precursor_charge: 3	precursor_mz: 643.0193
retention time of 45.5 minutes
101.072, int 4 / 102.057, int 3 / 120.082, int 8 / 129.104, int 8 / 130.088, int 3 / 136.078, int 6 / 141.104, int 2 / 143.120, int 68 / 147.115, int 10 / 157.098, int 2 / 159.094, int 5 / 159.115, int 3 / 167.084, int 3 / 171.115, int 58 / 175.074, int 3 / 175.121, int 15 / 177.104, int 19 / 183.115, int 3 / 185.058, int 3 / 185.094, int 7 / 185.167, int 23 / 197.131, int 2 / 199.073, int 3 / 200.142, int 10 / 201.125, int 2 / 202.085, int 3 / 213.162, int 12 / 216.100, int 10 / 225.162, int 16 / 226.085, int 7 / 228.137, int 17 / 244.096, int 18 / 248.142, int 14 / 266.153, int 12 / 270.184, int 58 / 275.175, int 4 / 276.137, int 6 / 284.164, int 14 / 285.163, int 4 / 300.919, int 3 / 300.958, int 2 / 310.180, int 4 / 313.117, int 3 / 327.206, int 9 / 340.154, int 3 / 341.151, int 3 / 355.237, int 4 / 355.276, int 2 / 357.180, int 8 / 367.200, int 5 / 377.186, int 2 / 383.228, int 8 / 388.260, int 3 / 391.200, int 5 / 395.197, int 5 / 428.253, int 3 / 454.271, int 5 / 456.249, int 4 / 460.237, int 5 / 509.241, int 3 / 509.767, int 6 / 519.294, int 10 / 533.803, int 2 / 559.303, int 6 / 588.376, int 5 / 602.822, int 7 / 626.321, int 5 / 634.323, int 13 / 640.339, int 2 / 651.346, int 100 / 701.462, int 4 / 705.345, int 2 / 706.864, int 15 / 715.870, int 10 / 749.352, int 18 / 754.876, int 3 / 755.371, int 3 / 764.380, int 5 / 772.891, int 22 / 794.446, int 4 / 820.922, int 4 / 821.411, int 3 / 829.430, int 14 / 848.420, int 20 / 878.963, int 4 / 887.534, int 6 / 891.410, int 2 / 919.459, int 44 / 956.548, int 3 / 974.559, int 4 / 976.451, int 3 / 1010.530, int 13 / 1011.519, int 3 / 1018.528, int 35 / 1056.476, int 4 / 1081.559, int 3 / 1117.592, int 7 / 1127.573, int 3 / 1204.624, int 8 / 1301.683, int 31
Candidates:
1) GIVLNEPSVVAVDDKTDR 99%
Formula: C82H139N23O30
Precursor mass error: +15.7 ppm
Explained intensity: 75%
Bonds covered: 15 of 17
From protein: Cell shape-determining protein MreB (mreB, A0AB35G1H5)
Position in protein: 22-39
Taxon: Leuconostoc gelidum
Matched peaks: 102.06 -> E immonium, 143.12 -> a2, 157.10 -> internal PS-CO, 167.08 -> internal PS-H2O, 171.12 -> b2, 175.12 -> y1, 185.09 -> internal PS, 185.17 -> internal IV-CO, 200.14 -> internal LN-CO, 213.16 -> internal IV, 216.10 -> internal NE-CO, 226.09 -> internal NE-H2O, 228.14 -> internal LN, 244.10 -> internal NE, 266.15 -> internal PSV-H2O, 270.18 -> b3, 284.16 -> internal PSV, 327.21 -> internal VLN, 341.15 -> internal NEP, 357.18 -> internal LNE, 391.20 -> y3, 454.27 -> internal PSVVA, 456.25 -> internal VLNE, 460.24 -> y8²⁺, 509.77 -> y9²⁺, 519.29 -> y4, 559.30 -> y10²⁺, 602.82 -> y11²⁺, 634.32 -> y5, 651.35 -> y12²⁺, 706.86 -> y13-H2O²⁺, 715.87 -> y13²⁺, 749.35 -> y6, 764.38 -> y14-NH3²⁺, 772.89 -> y14²⁺, 820.92 -> y15-NH3²⁺, 829.43 -> y15²⁺, 848.42 -> y7, 878.96 -> y16²⁺, 919.46 -> y8, 1018.53 -> y9, 1117.59 -> y10, 1204.62 -> y11, 1301.68 -> y12

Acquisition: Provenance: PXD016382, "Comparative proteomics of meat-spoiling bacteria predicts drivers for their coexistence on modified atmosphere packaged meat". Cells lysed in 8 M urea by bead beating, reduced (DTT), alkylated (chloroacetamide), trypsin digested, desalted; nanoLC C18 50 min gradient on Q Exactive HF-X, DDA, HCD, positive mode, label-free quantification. Sample details: material: bacterial cells; medium: meat simulation medium; time: exponential growth phase. The sample was digested using trypsin. Data were collected with HCD fragmentation on Q Exactive HF-X.